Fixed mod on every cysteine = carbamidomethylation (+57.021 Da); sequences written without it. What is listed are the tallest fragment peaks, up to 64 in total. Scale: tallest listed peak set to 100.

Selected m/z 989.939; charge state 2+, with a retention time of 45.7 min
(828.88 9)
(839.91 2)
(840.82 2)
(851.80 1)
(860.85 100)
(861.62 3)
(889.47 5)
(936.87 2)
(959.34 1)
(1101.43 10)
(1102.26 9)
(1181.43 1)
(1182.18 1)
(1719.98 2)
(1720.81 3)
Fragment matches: none made
Interpretation: unknown
Precursor neutral mass: 1977.863 Da

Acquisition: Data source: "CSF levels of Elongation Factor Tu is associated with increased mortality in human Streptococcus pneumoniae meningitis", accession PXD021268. Taxon: Homo sapiens. The proteins were cleaved with trypsin. Fragmentation: CID; instrument: LTQ Orbitrap. Expect fragment mass errors of up to 0.5 m/z.